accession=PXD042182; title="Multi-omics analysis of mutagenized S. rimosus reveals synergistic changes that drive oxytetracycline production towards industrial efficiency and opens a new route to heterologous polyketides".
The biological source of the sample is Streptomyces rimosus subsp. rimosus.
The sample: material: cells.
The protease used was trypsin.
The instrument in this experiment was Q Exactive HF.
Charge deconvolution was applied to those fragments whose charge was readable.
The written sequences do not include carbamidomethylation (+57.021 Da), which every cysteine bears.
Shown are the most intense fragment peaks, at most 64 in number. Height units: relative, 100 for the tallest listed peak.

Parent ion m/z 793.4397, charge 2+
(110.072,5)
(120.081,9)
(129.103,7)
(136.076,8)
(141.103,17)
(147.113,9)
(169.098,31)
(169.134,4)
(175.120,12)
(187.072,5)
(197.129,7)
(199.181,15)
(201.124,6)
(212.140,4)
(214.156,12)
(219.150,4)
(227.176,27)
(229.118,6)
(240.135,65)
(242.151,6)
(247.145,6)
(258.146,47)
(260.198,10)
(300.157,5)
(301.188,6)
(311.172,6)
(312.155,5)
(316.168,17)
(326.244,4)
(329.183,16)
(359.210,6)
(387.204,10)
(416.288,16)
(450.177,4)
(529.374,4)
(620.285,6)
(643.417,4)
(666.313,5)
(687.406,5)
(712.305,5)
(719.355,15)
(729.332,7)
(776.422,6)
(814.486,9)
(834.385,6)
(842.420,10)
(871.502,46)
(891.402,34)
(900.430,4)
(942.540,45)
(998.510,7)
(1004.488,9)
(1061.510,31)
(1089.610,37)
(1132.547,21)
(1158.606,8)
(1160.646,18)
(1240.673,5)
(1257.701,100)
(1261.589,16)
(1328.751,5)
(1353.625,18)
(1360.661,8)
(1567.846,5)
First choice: GSIAPAFAGGNNIGVLK
Conf.: confident
Monoisotopic mass: 1584.8624 Da
From protein: ABC transporter-binding protein (SRIMR7_25510, A0ABY3Z5F7)
Position in protein: 308-324
Neutral mass: 1584.865 Da
Order not fixed by the main ion series: G1-I3, G10-N11, G14-V15
Identified fragments: imm F 120.081, y1-H2O 129.103, int. AP-CO 141.103, y1 147.113, int. AP 169.098, int. SI 201.124, b3-H2O 240.135, b3 258.146, y2 260.198, a4 301.188, b4-H2O 311.172, int. PAF 316.168, b4 329.183, int. APAF 387.204, y4 416.288, y5 529.374, y6 643.417, y8 814.486, y9 871.502, y10 942.540, y11 1089.610, y12 1160.646, y13-NH3 1240.673, y13 1257.701